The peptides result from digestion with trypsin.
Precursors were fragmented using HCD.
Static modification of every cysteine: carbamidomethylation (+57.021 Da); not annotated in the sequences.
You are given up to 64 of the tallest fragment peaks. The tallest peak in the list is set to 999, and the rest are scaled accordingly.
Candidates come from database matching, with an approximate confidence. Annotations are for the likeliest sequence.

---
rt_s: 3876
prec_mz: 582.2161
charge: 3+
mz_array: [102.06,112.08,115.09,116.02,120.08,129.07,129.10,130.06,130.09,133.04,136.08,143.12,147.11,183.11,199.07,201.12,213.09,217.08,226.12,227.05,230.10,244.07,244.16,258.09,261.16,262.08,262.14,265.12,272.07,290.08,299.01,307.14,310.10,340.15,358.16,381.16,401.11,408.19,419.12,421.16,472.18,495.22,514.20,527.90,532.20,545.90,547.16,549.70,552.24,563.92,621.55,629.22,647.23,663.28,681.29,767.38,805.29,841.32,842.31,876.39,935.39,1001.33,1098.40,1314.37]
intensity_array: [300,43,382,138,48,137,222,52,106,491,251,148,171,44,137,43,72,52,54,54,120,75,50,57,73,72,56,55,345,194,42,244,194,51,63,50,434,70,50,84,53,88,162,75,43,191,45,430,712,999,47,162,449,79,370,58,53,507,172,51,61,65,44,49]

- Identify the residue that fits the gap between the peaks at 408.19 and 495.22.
  Between the peaks lies a gap of 87.03, matching serine (S), for which the residue mass is 87.03.

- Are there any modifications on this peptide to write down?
  The answer is no.

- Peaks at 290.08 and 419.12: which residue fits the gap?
  gap=129.04; residue=glutamate (E); residue mass=129.04

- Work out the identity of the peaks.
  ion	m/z
a1+	102.06
y1-H2O+	129.10
y1-NH3+	130.09
imm(C(cam))	133.04
y1+	147.11
internal DP	213.09
internal PC-CO	230.10
internal PC	258.09
a2+	262.08
b2-H2O+	272.07
b2+	290.08
y2+	307.14
internal ELD-H2O	340.15
internal ELD	358.16
b3-H2O+	401.11
y3+	408.19
b3+	419.12
y7++	421.16
y4+	495.22
b4-H2O+	514.20
internal PCCE	547.16
y9++	549.70
y5+	552.24
b5-H2O+	629.22
b5+	647.23
y6-H2O+	663.28
y6+	681.29
y7+	841.32
y8+	1001.33
y9+	1098.40

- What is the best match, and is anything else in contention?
  ECELDPCCEGSTCK
Conf.: firm, 99%

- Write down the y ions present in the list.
  y1, y2, y3, y4, y5, y6, y7, y8 and y9.